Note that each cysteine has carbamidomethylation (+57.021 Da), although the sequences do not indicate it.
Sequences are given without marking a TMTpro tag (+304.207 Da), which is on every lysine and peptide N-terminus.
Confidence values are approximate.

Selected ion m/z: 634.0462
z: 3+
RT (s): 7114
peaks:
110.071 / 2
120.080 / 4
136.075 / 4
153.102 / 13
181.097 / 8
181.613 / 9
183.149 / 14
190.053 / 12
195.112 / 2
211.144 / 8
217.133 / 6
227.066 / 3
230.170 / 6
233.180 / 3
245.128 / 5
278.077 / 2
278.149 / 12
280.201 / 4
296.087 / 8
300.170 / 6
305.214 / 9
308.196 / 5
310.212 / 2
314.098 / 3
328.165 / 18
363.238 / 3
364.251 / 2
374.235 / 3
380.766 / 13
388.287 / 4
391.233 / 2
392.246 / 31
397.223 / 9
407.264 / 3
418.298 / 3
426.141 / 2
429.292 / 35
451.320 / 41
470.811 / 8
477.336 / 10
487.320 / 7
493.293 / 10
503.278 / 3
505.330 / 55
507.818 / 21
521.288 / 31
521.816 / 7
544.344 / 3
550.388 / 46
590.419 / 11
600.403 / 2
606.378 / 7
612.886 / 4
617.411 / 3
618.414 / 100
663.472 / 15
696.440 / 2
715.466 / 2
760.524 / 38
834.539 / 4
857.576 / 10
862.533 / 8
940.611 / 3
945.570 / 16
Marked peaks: {"451.320": "y1", "550.388": "y2", "663.472": "y3", "760.524": "y4", "380.766": "y4 2+", "857.576": "y5", "429.292": "y5 2+", "392.246": "b1", "505.330": "b2", "618.414": "b3", "715.466": "b4", "862.533": "b5", "940.611": "y6-H3PO4", "470.811": "y6-H3PO4 2+", "544.344": "y7-H3PO4 2+", "487.320": "b2-H2O", "600.403": "b3-H2O", "945.570": "b6-H3PO4", "364.251": "a1", "477.336": "a2", "590.419": "a3", "834.539": "a5", "183.149": "internal LP-CO", "195.112": "internal PP", "211.144": "internal LP", "217.133": "internal PF-CO", "245.128": "internal PF", "308.196": "internal PPI", "310.212": "internal PIV", "407.264": "internal PPIV", "426.141": "internal PFT[Phospho]", "120.080": "F immonium", "305.214": "whole tag"}
Rank 1: SILPFT[Phospho]PPIVK
Certainty: firm, 99%
Modified residues: phosphorylation on T6; Formula: C76[13C]14H149N14[15N]4O23P; Calculated monoisotopic mass: 1899.1132 Da; Mass error: +1.9 ppm; Intensity explained: 70%; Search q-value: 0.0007; Protein: Mothers against decapentaplegic homolog 3 (SMAD3, P84022); Protein positions: 3-13; Species: Homo sapiens; Stretches of unproven order: none

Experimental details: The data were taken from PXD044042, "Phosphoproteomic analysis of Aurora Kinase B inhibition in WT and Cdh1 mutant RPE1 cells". organism=Homo sapiens. The enzyme used for digestion was trypsin. MS/MS on Orbitrap Eclipse, fragmentation by HCD.